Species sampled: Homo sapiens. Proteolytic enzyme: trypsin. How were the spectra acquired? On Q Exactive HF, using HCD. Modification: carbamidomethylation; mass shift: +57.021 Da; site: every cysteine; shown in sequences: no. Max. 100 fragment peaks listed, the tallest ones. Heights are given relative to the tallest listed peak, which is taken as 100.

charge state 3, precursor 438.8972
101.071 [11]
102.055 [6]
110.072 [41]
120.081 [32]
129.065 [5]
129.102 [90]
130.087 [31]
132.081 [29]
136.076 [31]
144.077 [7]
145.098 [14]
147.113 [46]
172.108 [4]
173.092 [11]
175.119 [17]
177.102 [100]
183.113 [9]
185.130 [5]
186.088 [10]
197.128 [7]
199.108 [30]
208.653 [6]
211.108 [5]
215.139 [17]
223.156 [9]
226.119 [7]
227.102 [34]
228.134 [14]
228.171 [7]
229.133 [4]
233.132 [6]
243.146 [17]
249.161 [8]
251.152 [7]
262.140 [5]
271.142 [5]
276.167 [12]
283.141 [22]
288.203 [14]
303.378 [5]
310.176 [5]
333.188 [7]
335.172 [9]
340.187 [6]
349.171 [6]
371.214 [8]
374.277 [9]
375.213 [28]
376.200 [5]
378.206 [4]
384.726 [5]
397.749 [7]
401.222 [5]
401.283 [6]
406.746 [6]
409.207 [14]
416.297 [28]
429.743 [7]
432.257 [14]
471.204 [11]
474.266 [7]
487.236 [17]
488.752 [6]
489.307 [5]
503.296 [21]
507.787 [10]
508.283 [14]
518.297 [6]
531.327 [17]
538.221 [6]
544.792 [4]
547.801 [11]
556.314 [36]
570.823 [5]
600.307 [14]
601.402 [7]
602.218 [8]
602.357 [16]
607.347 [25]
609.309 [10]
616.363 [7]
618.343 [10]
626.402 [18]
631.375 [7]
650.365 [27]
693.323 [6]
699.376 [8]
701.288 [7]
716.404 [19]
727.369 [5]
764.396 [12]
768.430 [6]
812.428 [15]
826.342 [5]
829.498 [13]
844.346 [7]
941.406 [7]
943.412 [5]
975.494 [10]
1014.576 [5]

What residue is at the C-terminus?
Lysine [K].

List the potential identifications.
PEIYGHEDVKK
Est. probability: 0.99
Other possibilities: -

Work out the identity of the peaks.
ion	m/z
y1 +K	147.113
y3 +VK	374.277
y4 +D	489.307
y5 +E	618.343
y6²⁺ +H	378.206
y7 +G	812.428
y8 +Y	975.494
y9²⁺ +I	544.792
y10²⁺ +E	609.309
b2 +PE	227.102
b3 +I	340.187
b6²⁺ +YGH	349.171
b8 +ED	941.406
b8²⁺	471.204
y1-H2O	129.102
y1-NH3	130.087
y10-H2O²⁺	600.307
a2	199.108
immonium E	102.055
immonium H	110.072
immonium Y	136.076

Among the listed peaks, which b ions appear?
b2, b3, b6 and b8.

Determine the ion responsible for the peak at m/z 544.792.
For m/z 544.792, the assignment is y9²⁺: the last 9 residues (IYGHEDVKK), charge 2+.

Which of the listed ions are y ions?
y1, y3, y4, y5, y6, y7, y8, y9 and y10.

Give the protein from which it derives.
DNA replication licensing factor MCM7 (MCM7, P33993), residues 342 to 352.